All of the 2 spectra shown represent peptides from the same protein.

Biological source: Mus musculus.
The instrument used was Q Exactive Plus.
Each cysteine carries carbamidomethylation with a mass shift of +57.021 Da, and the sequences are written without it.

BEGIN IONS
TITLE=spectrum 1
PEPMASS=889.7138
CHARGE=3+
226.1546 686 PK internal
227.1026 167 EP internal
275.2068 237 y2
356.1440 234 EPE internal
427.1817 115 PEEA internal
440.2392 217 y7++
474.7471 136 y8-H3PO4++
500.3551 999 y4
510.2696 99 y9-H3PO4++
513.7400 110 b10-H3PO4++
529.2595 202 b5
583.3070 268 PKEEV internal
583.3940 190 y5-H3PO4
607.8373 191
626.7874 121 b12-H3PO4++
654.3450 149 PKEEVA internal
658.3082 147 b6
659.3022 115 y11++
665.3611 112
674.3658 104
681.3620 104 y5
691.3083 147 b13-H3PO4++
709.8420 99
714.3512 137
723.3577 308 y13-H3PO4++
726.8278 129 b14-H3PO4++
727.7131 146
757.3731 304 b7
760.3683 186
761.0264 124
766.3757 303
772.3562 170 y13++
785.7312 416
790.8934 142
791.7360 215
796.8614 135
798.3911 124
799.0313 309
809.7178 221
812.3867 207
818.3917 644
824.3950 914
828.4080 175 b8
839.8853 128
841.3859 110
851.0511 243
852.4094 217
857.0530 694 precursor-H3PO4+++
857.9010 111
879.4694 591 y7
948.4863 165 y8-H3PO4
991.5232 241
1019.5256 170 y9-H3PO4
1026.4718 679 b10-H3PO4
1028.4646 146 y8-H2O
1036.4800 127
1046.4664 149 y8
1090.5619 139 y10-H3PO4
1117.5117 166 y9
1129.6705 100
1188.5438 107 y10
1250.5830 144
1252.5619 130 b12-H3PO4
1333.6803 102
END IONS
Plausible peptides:
1. SSPKEEVAS(ph)EPEEAAS(ph)PTT(ph)PKKK (prob. 95%)

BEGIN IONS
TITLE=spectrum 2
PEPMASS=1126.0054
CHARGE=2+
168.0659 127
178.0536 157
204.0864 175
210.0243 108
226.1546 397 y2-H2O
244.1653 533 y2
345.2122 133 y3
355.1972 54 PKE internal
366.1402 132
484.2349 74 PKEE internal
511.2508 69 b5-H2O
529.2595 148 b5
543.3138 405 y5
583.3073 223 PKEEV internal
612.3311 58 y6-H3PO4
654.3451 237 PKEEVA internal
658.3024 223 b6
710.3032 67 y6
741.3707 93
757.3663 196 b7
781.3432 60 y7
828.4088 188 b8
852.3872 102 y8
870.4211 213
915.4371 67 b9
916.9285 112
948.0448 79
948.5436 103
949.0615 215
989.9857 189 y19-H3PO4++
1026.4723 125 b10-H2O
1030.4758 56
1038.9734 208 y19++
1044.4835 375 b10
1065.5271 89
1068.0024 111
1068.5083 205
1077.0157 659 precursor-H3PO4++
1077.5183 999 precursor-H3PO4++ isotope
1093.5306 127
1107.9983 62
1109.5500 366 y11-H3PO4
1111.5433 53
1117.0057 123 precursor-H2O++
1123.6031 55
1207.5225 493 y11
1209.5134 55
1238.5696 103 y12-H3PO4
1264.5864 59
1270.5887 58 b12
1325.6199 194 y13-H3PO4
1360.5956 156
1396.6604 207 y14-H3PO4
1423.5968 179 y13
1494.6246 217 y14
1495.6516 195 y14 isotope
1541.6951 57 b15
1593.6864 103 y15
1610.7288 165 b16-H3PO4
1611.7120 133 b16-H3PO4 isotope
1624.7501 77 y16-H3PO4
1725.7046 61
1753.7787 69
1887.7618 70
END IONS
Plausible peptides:
1. SSPKEEVASEPEEAAS(ph)PTTPK (prob. 99%)

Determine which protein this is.
Nucleolar protein 56 (Nop56, Q9D6Z1).

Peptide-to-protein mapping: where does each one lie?
SSPKEEVASEPEEAASPTTPK (528-548), SSPKEEVASEPEEAASPTTPKKK (528-550).

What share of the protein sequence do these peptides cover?
That is 23 of 580 residues, so 4%.